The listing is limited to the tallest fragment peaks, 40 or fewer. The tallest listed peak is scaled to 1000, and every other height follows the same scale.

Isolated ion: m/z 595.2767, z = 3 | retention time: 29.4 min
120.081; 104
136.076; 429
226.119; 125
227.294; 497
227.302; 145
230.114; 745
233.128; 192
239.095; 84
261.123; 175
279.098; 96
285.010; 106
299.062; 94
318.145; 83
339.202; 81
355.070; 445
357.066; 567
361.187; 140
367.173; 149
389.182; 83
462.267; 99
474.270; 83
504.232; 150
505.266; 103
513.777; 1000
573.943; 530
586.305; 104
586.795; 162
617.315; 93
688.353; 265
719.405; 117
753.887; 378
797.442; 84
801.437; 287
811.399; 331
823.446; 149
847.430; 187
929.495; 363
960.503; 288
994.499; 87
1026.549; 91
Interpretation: RVFITDDFHDM[Oxidation]M[Oxidation]PK, probability 0.60
Explained peaks: p-CH4SO+++ (573.943); b7+ (847.430); b2-NH3++ (120.081); b8+ (994.499)

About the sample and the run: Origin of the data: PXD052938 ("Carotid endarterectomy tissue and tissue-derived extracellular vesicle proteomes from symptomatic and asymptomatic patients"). Species sampled: Homo sapiens. Peptides were produced with trypsin as the protease. Fragment spectra were generated by HCD and measured on Orbitrap Exploris 480.